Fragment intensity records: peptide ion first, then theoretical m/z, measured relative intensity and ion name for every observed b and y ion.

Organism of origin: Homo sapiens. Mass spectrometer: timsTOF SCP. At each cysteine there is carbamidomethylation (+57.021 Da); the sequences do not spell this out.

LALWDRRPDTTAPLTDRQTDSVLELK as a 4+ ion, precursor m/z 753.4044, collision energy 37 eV
• 389.239 54 (y3)
• 502.324 71 (y4)
• 562.304 73 (b9^2)
• 594.833 98 (y10^2)
• 599.319 80 (b5)
• 688.424 81 (y6)
• 755.420 19 (b6)
• 803.451 100 (y7)
• 807.938 92 (y14^2)
• 911.976 78 (b16^2)
• 944.505 60 (y17^2)
• 1050.545 71 (y19^2)

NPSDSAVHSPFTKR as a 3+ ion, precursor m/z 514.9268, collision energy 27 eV
• 303.214 51 (y2)
• 324.695 27 (y5^2)
• 368.211 12 (y6^2)
• 404.262 27 (y3)
• 404.683 55 (b8^2)
• 436.741 60 (y7^2)
• 448.199 64 (b9^2)
• 486.275 47 (y8^2)
• 501.194 37 (b5)
• 521.793 42 (y9^2)
• 551.330 29 (y4)
• 565.309 47 (y10^2)
• 572.231 47 (b6)
• 622.823 75 (y11^2)
• 648.383 100 (y5)
• 666.339 28 (y12^2)
• 671.299 48 (b7)
• 714.865 51 (y13^2)
• 735.415 37 (y6)
• 872.474 23 (y7)

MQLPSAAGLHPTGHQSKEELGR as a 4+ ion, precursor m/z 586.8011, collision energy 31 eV
• 260.106 100 (b2)
• 345.224 25 (y3)
• 373.190 20 (b3)
• 474.267 28 (y4)
• 570.791 37 (y10^2)
• 603.310 28 (y5)
• 621.315 37 (y11^2)
• 628.312 22 (b6)
• 669.842 48 (y12^2)
• 699.349 4 (b7)
• 731.405 29 (y6)
• 738.371 61 (y13^2)
• 818.437 34 (y7)
• 823.424 30 (y15^2)
• 858.942 30 (y16^2)
• 869.455 42 (b9)
• 894.461 27 (y17^2)
• 937.977 31 (y18^2)
• 986.503 50 (y19^2)
• 1083.554 26 (y9)
• 1338.676 13 (y12)

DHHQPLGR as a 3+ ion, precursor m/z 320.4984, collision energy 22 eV
• 232.140 100 (y2)
• 253.093 84 (b2)
• 345.224 67 (y3)
• 354.201 100 (y6^2)
• 390.152 56 (b3)
• 442.277 58 (y4)
• 518.211 66 (b4)
• 570.336 50 (y5)

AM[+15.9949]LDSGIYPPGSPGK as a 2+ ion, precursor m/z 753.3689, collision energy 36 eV
• 301.187 38 (y3)
• 332.164 60 (b3)
• 447.191 48 (b4)
• 534.223 100 (b5)
• 542.293 61 (y6)
• 639.346 93 (y7)
• 704.328 80 (b7)
• 802.409 84 (y8)
• 915.493 85 (y9)

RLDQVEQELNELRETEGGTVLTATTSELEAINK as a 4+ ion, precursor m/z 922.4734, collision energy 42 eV
• 261.156 62 (y2)
• 374.240 64 (y3)
• 445.277 100 (y4)
• 499.749 82 (b8^2)
• 513.278 67 (b4)
• 553.290 57 (y10^2)
• 556.291 66 (b9^2)
• 574.320 71 (y5)
• 612.346 31 (b5)
• 639.333 60 (y12^2)
• 677.833 74 (b11^2)
• 687.404 45 (y6)
• 741.389 53 (b6)
• 812.426 79 (b13^2)
• 816.446 31 (y7)
• 903.478 52 (y8)
• 927.471 64 (b15^2)
• 991.993 6 (b16^2)
• 1004.526 46 (y9)
• 1049.014 64 (b18^2)
• 1099.538 44 (b19^2)
• 1105.573 35 (y10)
• 1149.072 50 (b20^2)
• 1256.138 89 (b22^2)
• 1277.658 64 (y12)
• 1291.656 52 (b23^2)
• 1436.220 59 (b26^2)

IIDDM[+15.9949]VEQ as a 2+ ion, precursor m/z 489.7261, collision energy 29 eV
• 342.202 100 (b3)
• 457.229 84 (b4)
• 522.223 58 (y4)
• 604.265 66 (b5)
• 703.333 68 (b6)

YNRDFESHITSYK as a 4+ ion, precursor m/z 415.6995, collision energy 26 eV
• 310.176 61 (y2)
• 374.703 44 (y6^2)
• 397.208 5 (y3)
• 418.219 58 (y7^2)
• 434.215 48 (b3)
• 482.740 58 (y8^2)
• 498.256 100 (y4)
• 525.225 37 (b8^2)
• 549.242 52 (b4)
• 611.340 45 (y5)
• 748.399 67 (y6)
• 825.353 80 (b6)
• 835.431 52 (y7)
• 964.473 40 (y8)